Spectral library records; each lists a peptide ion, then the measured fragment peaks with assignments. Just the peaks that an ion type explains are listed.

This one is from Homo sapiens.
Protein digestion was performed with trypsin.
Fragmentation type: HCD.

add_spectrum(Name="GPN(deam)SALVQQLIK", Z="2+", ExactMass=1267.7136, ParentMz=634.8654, mz_array=[1114.656, 999.625, 912.590, 841.557, 728.469, 629.400, 606.353, 523.250, 501.339, 469.277, 373.283, 339.131, 270.109, 260.197, 213.087, 155.082, 147.113, 130.087, 129.102, 127.087], intensity_array=[100.0, 18.1, 94.3, 80.3, 96.4, 51.1, 51.5, 12.9, 37.2, 16.3, 13.9, 13.5, 34.1, 34.5, 39.6, 63.4, 92.8, 41.7, 59.5, 84.9], ann=["y10", "y9", "y8", "y7", "y6", "y5", "y11++", "b6-H2O", "y4", "internal-LVQQ", "y3", "b4-H2O", "b3", "y2", "internal-PN(deam)", "b2", "y1", "y1-NH3", "y1-H2O", "a2"])
Conf.: 0.99

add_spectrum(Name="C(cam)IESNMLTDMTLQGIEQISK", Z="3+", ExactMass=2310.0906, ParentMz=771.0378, mz_array=[1116.627, 1064.440, 1015.579, 902.496, 885.469, 884.484, 848.367, 774.437, 735.281, 718.255, 717.415, 604.331, 604.242, 586.230, 475.288, 458.260, 442.746, 428.215, 403.165, 347.229, 274.122, 258.109, 246.127, 242.150, 234.145, 217.082, 215.139, 187.144, 147.113, 130.087, 129.103, 104.053, 101.072], intensity_array=[19.9, 21.7, 34.1, 47.2, 43.2, 12.8, 13.7, 100.0, 45.7, 13.8, 14.4, 33.6, 16.3, 10.3, 21.9, 8.4, 13.2, 15.1, 18.8, 18.5, 28.5, 14.5, 69.2, 12.0, 45.0, 11.2, 9.7, 14.9, 16.1, 8.6, 14.6, 30.4, 11.1], ann=["y10", "b9", "y9", "y8", "y8-NH3", "y8-H2O", "b7", "y7", "b6", "b6-NH3", "y6", "y5", "b5", "b5-H2O", "y4", "y4-NH3", "y8-H2O++", "internal-QGIE", "b3", "y3", "b2", "internal-EQ", "a2", "internal-LQ", "y2", "internal-ES", "internal-LT", "internal-LT-CO", "y1", "y1-NH3", "y1-H2O", "immonium M", "immonium Q"])
Conf.: 0.99